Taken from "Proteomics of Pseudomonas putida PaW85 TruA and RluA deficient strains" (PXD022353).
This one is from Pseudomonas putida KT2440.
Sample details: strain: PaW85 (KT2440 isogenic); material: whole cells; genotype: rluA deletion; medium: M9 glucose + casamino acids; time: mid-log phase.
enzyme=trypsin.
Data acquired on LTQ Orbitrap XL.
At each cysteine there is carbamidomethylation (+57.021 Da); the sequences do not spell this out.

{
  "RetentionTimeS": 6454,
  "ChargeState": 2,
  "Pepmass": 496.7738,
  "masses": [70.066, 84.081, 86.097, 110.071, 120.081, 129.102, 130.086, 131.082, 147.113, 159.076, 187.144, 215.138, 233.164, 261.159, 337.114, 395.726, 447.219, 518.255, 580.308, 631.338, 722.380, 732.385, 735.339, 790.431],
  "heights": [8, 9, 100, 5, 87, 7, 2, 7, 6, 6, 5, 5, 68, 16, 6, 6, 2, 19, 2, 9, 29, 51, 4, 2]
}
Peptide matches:
1. FLTLANADK: 99%
PTMs: none
Chemical formula: C45H73N11O14
Precursor error: -0.8 ppm
Matched intensity: 84%
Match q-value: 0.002
Protein match: DUF2059 domain-containing protein (PP_1756, Q88M19)
Protein positions: 34-42
Precursor neutral mass: 991.533 Da
Residues the ladder does not order: F1-L2, N6-D8
Ion assignments:
| m/z | ion |
|---|---|
| 84.081 | K-NH3 immonium |
| 86.097 | L/I immonium |
| 120.081 | F immonium |
| 129.102 | y1-H2O |
| 130.086 | y1-NH3 |
| 147.113 | y1 |
| 187.144 | internal LT-CO |
| 215.138 | internal LT |
| 233.164 | a2 |
| 261.159 | b2 |
| 447.219 | y4 |
| 518.255 | y5 |
| 631.338 | y6 |
| 732.385 | y7 |